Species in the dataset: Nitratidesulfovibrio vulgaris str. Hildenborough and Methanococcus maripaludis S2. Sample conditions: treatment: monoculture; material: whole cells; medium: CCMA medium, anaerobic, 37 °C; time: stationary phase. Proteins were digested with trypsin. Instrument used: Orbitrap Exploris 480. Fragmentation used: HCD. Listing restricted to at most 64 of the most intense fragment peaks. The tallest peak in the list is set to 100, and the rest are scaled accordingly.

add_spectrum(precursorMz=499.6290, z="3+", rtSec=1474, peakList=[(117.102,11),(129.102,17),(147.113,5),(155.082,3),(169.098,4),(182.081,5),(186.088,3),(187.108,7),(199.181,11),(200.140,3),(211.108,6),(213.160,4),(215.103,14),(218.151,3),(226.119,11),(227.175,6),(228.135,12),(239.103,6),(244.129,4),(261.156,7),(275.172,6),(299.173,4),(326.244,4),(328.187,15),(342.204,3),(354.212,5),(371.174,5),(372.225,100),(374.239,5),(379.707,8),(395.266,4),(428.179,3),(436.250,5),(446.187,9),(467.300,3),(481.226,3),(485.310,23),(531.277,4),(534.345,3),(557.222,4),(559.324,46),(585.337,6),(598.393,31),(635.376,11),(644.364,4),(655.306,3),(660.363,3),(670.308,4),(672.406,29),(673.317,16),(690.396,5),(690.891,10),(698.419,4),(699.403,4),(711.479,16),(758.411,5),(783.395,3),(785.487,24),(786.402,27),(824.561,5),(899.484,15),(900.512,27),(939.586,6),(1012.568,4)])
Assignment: VQSDKDIIIIPGAK
Match probability: 0.99
Theoretical neutral mass: 1495.8610 Da; Error: +2.8 ppm; Backbone bonds with an ion: 12 of 13; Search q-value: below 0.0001; Species: Methanococcus maripaludis; Observed mass: 1495.865 Da; Residues the ladder does not order: S3-D4
Fragment annotation: [(129.102, "y1-H2O"), (147.113, "y1"), (155.082, "internal PG"), (199.181, "internal II-CO"), (200.140, "a2"), (211.108, "b2-NH3"), (218.151, "y2"), (226.119, "internal PGA"), (227.175, "internal II"), (228.135, "b2"), (244.129, "internal DK"), (275.172, "y3"), (342.204, "internal DII"), (354.212, "y4-H2O"), (372.225, "y4"), (446.187, "internal SDKD"), (485.310, "y5"), (534.345, "y10++"), (598.393, "y6"), (635.376, "y12++"), (655.306, "b6-H2O"), (673.317, "b6"), (690.396, "y13-H2O++"), (690.891, "y13-NH3++"), (699.403, "y13++"), (711.479, "y7"), (758.411, "a7"), (786.402, "b7"), (824.561, "y8"), (899.484, "b8"), (939.586, "y9"), (1012.568, "b9")]
Likely co-fragmented peptide: VDLIGQINK [z=2] - b2 215.103, y2 261.156, b3 328.187, y3 374.239, y5 559.324, y6 672.406, y7 785.487, y8 900.512